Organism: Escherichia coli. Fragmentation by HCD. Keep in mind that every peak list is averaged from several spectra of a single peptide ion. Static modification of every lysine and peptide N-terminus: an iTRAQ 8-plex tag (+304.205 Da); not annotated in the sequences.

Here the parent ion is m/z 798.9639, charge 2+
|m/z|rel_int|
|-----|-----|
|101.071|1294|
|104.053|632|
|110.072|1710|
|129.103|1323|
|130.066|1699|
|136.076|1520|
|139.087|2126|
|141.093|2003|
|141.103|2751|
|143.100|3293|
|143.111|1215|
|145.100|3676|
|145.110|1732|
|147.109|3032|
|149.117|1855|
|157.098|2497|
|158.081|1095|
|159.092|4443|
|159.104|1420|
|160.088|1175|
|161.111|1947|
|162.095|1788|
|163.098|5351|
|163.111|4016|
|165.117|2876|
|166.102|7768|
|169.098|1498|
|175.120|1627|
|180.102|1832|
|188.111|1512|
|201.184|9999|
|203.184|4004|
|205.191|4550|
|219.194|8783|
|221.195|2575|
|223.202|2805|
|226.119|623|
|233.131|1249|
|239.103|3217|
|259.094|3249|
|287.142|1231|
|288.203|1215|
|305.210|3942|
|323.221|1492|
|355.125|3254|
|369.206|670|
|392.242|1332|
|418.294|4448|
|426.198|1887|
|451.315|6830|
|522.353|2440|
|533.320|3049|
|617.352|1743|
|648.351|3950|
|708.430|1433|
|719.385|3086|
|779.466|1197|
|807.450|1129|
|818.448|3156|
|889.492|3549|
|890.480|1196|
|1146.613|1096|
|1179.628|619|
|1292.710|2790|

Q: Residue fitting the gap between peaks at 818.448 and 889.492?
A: Subtraction gives 71.044, which matches the residue mass of alanine (A) (71.037).

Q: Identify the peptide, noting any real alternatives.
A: IDDAVAWAK
Confidence: 99%

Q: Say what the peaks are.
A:
159.092  imm W
305.210  intact tag
418.294  b1
451.315  y1
522.353  y2
533.320  b2
648.351  b3
708.430  y3
719.385  b4
779.466  y4
818.448  b5
889.492  b6
1146.613  b8
1179.628  y8

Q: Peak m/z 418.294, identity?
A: m/z 418.294 is labelled b1, which refers to the first residue (I), charge 1+.

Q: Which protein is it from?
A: Transaldolase B (talB, P0A870), residues 52 to 60.

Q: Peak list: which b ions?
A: b1, b2, b3, b4, b5, b6 and b8.